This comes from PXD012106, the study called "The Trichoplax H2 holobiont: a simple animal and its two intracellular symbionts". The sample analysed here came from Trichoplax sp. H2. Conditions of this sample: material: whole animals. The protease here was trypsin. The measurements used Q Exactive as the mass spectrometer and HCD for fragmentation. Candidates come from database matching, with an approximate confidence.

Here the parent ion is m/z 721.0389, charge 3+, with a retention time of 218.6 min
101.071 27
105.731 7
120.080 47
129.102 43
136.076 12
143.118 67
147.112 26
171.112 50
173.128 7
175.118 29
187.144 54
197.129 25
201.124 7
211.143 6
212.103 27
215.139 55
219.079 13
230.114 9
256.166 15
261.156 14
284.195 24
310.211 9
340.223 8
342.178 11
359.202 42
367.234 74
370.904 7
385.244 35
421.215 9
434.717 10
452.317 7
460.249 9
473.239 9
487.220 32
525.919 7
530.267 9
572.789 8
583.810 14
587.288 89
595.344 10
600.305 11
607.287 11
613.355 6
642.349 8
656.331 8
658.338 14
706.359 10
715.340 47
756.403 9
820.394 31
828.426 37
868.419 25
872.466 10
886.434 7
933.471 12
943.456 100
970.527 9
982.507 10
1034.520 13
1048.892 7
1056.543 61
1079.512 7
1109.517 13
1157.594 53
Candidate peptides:
  IPM[+15.9949]EIQGTIQTLNVM[+15.9949]QANK (99%)
Modified residues: oxidation on M3 and oxidation on M15 | Formula: C91H157N25O31S2 | Precursor error: +1.4 ppm | Intensity explained: 20% | Cleavages seen: 12 of 18 | Source protein: Lipid-binding serum glycoprotein N-terminal domain-containing protein (TRIADDRAFT_53032, B3RN43) | Residues: 26-44 | Order not fixed by the main ion series: I1-P2, M3-E4, Q6-T8, I9-Q10, Q16-A17
Peak annotations: 101.071 (Imm-Q) | 129.102 (y1-H2O) | 147.112 (y1) | 211.143 (b2) | 261.156 (y2) | 460.249 (y4) | 487.220 (b4) | 572.789 (y10-H2O^2) | 600.305 (b5) | 607.287 (y5) | 706.359 (y6) | 756.403 (y7-CH4SO) | 820.394 (y7) | 868.419 (b8-H2O) | 886.434 (b8) | 933.471 (y8) | 970.527 (y9-CH4SO) | 1034.520 (y9)
Likely co-fragmented peptide: GILTIDLQGGNPSR [z=2] - 171.112 (b2) | 175.118 (y1) | 284.195 (b3) | 359.202 (y3) | 385.244 (b4) | 530.267 (y5) | 587.288 (y6) | 613.355 (b6) | 828.426 (y8) | 943.456 (y9) | 1056.543 (y10) | 1157.594 (y11)